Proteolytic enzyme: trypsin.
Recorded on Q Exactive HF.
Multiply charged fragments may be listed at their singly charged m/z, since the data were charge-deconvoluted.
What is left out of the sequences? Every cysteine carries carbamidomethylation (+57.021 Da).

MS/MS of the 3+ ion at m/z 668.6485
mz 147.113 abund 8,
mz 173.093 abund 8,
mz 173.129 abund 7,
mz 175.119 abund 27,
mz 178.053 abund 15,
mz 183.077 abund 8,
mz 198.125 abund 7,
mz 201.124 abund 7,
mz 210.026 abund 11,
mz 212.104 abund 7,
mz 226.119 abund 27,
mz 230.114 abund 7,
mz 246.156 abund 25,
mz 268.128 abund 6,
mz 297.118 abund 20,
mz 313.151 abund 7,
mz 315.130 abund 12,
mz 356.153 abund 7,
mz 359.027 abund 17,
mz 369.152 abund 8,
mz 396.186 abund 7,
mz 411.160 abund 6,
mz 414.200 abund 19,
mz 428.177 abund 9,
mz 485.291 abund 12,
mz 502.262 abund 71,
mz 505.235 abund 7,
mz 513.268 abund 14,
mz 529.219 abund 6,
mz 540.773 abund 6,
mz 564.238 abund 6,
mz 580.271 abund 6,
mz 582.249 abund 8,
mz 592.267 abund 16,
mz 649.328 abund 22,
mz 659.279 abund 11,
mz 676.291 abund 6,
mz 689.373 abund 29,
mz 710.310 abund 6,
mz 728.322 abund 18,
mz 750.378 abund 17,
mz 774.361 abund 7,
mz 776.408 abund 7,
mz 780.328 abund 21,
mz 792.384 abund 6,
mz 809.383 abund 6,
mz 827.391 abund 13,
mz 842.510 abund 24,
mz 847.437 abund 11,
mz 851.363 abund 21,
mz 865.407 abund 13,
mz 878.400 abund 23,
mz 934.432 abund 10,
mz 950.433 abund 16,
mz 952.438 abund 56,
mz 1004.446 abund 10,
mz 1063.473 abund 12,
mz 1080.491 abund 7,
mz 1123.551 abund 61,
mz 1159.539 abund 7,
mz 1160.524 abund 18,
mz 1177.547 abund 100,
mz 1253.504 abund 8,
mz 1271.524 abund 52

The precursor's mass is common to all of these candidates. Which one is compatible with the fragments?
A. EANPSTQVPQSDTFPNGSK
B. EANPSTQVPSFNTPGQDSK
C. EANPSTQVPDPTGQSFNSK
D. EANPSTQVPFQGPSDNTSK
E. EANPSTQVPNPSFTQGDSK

Result: A, EANPSTQVPQSDTFPNGSK. Matched b and y ions: 11 for A, 6 for B, 6 for C, 6 for D and 6 for E.

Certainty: almost certain
Peaks accounted for: 147.113 y1, 173.093 a2, 183.077 b2-H2O, 198.125 int PQ-CO, 212.104 int NP, 226.119 int PQ, 230.114 int TQ, 297.118 b3-H2O, 313.151 int PQS, 315.130 b3, 414.200 int PSTQ, 428.177 int PQSD, 502.262 y5, 513.268 int PSTQV, 580.271 y11-H2O^2, 582.249 b6-H2O, 649.328 y6, 676.291 int PQSDTF, 710.310 b7-H2O, 728.322 b7, 750.378 y7, 809.383 b8-H2O, 827.391 b8, 865.407 y8, 934.432 y9-H2O, 952.438 y9, 1063.473 y10-NH3, 1080.491 y10, 1159.539 y11-H2O, 1160.524 y11-NH3, 1177.547 y11